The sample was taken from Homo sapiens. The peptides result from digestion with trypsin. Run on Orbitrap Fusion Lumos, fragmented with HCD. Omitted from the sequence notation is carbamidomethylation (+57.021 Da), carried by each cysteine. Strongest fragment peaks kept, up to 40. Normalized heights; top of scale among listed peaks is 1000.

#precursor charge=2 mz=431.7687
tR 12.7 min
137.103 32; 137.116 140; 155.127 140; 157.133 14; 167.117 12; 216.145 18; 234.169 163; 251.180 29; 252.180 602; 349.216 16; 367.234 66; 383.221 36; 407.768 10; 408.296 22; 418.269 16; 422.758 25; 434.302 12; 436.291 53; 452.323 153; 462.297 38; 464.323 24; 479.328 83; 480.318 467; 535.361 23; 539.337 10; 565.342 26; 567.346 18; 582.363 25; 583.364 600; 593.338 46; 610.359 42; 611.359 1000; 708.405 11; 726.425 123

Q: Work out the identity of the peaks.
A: 137.116: y1-H2O, 155.127: y1, 234.169: y2-H2O, 252.180: y2, 367.234: b3, 383.221: y3, 452.323: a4, 480.318: b4, 583.364: a5, 611.359: b5, 708.405: b6

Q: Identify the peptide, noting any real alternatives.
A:
1) R[Label:13C(6)15N(4)]VTIMPK[Label:13C(6)15N(2)], 98%

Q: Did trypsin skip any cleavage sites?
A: It has none.

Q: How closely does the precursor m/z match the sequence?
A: The error is +0.4 ppm relative to the theoretical m/z of 431.7685.